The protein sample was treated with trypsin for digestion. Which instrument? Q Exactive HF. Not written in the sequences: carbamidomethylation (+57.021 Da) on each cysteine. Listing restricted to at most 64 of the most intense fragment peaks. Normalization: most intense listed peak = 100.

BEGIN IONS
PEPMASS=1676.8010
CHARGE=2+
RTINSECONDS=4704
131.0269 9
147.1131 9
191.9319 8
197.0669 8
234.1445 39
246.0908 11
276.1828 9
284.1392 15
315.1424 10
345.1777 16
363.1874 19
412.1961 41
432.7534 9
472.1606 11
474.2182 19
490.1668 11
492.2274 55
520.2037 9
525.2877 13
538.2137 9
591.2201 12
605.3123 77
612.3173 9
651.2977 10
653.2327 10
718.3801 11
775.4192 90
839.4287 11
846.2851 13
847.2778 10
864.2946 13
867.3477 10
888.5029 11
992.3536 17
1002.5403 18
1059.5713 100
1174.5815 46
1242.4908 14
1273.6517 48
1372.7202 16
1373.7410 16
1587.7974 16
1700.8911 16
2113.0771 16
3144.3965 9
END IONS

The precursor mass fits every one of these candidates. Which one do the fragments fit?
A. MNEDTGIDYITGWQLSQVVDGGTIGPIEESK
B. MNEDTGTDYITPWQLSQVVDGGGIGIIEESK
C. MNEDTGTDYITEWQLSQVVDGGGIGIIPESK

Final answer: B, MNEDTGTDYITPWQLSQVVDGGGIGIIEESK. Matched b and y ion counts: 7 for A, 17 for B and 6 for C.

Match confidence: 99%
Assigned peaks: 147.11 (y1) | 234.14 (y2) | 246.09 (b2) | 284.14 (int PW) | 315.14 (int WQ) | 345.18 (y3-H2O) | 363.19 (y3) | 412.20 (int PWQ) | 474.22 (y4-H2O) | 490.17 (b4) | 492.23 (y4) | 605.31 (y5) | 775.42 (y7) | 846.29 (b8-H2O) | 847.28 (b8-NH3) | 864.29 (b8) | 888.50 (y8) | 1002.54 (y10) | 1059.57 (y11) | 1174.58 (y12) | 1273.65 (y13) | 1372.72 (y14) | 1587.80 (y16) | 1700.89 (y17)